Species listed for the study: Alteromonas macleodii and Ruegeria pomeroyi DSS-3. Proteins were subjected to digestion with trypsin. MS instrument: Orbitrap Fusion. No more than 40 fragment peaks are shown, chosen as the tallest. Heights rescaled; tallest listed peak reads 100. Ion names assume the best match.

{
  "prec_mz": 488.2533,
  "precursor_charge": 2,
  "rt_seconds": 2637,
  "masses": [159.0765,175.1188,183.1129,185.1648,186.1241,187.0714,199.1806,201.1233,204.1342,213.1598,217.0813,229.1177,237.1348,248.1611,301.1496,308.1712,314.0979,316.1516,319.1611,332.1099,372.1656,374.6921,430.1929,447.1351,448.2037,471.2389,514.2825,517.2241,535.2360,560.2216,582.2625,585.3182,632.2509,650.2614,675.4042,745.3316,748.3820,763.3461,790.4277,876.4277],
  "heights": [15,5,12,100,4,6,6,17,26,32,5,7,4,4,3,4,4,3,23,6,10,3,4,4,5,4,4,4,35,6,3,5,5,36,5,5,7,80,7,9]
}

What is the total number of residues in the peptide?
9 residues long.

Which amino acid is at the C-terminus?
K, lysine.

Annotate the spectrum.
204.1342  y2 +GK
319.1611  y3 +D
448.2037  y4 +E
535.2360  y5 +S
650.2614  y6 +D
763.3461  y7 +I
876.4277  y8 +I
213.1598  b2 +VI
186.1241  y2-H2O
301.1496  y3-H2O
430.1929  y4-H2O
517.2241  y5-H2O
632.2509  y6-H2O
745.3316  y7-H2O
185.1648  a2
201.1233  internal ID-CO
217.0813  internal SE
229.1177  internal ID
314.0979  internal DSE-H2O
316.1516  internal IDS
332.1099  internal DSE
447.1351  internal DSED

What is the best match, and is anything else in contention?
1. VIIDSEDGK | 0.99

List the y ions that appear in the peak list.
y2, y3, y4, y5, y6, y7 and y8.

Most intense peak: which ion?
Peak m/z 185.1648 -> a2: the first 2 residues (VI), charge 1+, minus CO.

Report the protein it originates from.
Citramalate synthase (SPO2130, Q5LRJ7, Ruegeria pomeroyi), residues 495 to 503.

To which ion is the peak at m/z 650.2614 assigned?
The peak at m/z 650.2614 is y6: the last 6 residues (DSEDGK), charge 1+.